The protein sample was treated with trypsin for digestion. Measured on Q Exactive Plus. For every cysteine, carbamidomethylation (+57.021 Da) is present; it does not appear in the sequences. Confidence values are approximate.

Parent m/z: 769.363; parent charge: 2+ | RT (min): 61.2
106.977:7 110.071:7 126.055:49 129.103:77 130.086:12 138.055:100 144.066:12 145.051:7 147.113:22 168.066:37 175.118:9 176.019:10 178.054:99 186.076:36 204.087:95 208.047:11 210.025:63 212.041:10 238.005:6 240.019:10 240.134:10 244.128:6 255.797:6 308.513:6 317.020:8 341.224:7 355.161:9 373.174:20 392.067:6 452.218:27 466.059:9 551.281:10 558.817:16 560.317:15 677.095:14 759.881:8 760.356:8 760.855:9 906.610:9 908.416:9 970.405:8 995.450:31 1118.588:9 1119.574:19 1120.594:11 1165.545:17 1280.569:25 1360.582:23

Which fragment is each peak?
m/z 129.103: y1-H2O
m/z 995.450: y9
m/z 452.218: y4
m/z 1280.569: y12
m/z 147.113: y1
m/z 373.174: b3
m/z 1165.545: y11
m/z 130.086: y1-NH3
m/z 240.134: b2-H2O
m/z 551.281: y5
m/z 908.416: y8
m/z 355.161: b3-H2O
m/z 760.855: p-NH3++
m/z 970.405: b9-NH3
m/z 760.356: p-H2O++

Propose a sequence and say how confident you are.
  [+42.0106]-SKDGLSNDQVSSMK: 99%

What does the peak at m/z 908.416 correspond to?
The m/z 908.416 peak is y8, meaning the last 8 residues (NDQVSSMK), charge 1+.

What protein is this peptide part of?
Probable calcium-binding protein CML14 (CML14, Q8VZ50), residues 2 to 15 (not unique: other genes encoding it, 1).